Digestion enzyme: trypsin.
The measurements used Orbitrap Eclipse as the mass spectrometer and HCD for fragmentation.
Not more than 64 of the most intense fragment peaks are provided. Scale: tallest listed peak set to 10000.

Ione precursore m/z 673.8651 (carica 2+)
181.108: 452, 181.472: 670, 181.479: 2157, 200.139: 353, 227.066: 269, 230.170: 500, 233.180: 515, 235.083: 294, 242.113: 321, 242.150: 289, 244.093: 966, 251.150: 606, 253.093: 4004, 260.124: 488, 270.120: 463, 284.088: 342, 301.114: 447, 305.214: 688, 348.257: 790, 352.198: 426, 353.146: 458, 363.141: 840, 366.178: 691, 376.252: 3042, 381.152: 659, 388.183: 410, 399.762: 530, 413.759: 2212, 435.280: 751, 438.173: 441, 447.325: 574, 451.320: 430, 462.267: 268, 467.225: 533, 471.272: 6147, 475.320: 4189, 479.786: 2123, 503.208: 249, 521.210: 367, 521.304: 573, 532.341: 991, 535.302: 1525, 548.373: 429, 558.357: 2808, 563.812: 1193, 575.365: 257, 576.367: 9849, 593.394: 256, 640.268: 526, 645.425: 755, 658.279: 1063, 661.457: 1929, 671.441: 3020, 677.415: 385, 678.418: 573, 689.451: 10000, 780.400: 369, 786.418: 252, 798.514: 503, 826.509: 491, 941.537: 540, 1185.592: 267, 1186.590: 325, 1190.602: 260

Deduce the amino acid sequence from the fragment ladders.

The precursor ion (m/z 673.8651, charge 2+) has a neutral mass of 1345.716 Da.

b series, read from the N-terminus, beginning at a proton (1.007):
b1 376.252: +375.245 = A with the terminal +304.21
b2 475.320: +99.068 = V
b3 576.367: +101.047 = T
b4 689.451: +113.084 = L/I
b5 826.509: +137.058 = H
b6 941.537: +115.028 = D
(MH+ - H2O) less the final b ion: 387.18 = an unresolved gap

Combined: (tmtpro)-AVTLHD[gap 387.18]. These steps give only the mass of each gap. Any L could be I.

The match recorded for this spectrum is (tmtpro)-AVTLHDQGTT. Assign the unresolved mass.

The gap of 387.18 is QGTT, calculated 387.175.
The whole peptide comes to 1345.716 Da, against 1345.716 measured.

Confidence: 99%
Interpreted peaks:
689.45 → b4
576.37 → b3
471.27 → b6^2
475.32 → b2
253.09 → internal HD
376.25 → b1
671.44 → b4-H2O
558.36 → b3-H2O
413.76 → b5^2
661.46 → a4
535.30 → b7^2
563.81 → b8^2
658.28 → y6
244.09 → internal DQ
348.26 → a1
366.18 → internal LHD
305.21 → intact tag
381.15 → internal HDQ
251.15 → internal LH
447.33 → a2
941.54 → b6
467.23 → internal TLHD
640.27 → y6-H2O
798.51 → a5
826.51 → b5
260.12 → y3-H2O
301.11 → internal DQG
438.17 → internal HDQG
548.37 → a3
352.20 → internal TLH
388.18 → y4-H2O
462.27 → b6-H2O^2
503.21 → y5-H2O